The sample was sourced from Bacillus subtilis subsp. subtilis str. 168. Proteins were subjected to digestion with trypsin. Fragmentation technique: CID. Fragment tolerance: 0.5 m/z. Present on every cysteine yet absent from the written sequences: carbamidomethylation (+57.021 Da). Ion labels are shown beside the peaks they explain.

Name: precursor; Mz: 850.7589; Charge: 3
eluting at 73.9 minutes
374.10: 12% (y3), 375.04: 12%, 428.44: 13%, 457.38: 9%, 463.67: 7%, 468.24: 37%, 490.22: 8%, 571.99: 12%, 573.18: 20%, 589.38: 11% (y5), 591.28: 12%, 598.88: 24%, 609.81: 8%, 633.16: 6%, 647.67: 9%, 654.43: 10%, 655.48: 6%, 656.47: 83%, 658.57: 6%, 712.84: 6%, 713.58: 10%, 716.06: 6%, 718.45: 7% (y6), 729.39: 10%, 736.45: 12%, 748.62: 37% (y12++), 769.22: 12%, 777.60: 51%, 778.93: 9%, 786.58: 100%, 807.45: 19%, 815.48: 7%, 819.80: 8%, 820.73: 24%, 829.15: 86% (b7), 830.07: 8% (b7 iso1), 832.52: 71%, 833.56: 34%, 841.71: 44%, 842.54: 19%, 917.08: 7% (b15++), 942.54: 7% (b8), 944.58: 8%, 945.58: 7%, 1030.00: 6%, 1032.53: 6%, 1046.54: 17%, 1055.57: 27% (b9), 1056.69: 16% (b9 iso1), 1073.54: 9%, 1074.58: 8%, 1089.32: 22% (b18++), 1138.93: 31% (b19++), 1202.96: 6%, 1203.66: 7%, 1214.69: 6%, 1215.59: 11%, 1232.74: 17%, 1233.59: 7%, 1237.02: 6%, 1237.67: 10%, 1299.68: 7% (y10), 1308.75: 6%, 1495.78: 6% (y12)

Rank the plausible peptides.
TNEAQERLIPVEWEHESQVQK
How sure: 99%

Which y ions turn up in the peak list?
y3, y5, y6, y10 and y12.